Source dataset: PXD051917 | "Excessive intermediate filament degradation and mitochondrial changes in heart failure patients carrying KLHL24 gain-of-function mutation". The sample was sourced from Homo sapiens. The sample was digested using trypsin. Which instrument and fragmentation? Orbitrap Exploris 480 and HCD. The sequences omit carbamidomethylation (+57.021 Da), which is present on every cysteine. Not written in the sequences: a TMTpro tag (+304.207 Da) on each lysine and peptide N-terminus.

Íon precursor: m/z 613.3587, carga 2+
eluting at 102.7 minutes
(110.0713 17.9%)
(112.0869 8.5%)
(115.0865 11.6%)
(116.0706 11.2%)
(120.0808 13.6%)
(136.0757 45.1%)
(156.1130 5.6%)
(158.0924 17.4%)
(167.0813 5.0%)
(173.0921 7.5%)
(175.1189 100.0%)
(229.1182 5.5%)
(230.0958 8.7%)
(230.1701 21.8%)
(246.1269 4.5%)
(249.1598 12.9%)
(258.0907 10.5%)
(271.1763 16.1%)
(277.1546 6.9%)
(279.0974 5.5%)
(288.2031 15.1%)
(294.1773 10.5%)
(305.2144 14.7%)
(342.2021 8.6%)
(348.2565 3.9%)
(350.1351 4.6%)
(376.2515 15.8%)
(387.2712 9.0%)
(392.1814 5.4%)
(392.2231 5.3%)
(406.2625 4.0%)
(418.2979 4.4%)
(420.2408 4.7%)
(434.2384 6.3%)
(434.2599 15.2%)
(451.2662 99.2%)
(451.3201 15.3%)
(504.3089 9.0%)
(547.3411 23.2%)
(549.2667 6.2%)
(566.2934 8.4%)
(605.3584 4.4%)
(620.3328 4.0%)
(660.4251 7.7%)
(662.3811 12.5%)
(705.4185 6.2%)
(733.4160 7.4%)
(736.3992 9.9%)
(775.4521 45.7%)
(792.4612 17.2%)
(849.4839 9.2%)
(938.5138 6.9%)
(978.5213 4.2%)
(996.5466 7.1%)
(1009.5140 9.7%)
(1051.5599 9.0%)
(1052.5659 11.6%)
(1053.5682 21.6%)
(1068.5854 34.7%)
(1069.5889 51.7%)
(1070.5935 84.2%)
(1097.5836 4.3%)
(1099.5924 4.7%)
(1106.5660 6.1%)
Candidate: ELIDYLR (toss-up, 50%); else EILDYLR (toss-up, 50%)
Observed mass: 1224.703 Da
Explained peaks (first sequence):
- 175.1189: y1 +R
- 288.2031: y2 +L
- 451.2662: y3 +Y
- 566.2934: y4 +D
- 792.4612: y6 +LI
- 434.2599: b1 +E
- 547.3411: b2 +L
- 660.4251: b3 +I
- 775.4521: b4 +D
- 938.5138: b5 +Y
- 158.0924: y1-17
- 271.1763: y2-17
- 434.2384: y3-17
- 549.2667: y4-17
- 406.2625: a1
- 229.1182: ID internal
- 249.1598: YL-28 internal
- 277.1546: YL internal
- 279.0974: DY internal
- 342.2021: LID internal
- 392.1814: IDY internal
- 112.0869: imm. R-17
- 136.0757: imm. Y
- 305.2144: whole tag
Looks chimeric with: AQTGAPCLSFDIVR [z=3] - y3 387.2712, b2 504.3089, b3 605.3584, b4 662.3811, b5 733.4160, y6 736.3992, y7 849.4839, y8 1009.5140, y9 1106.5660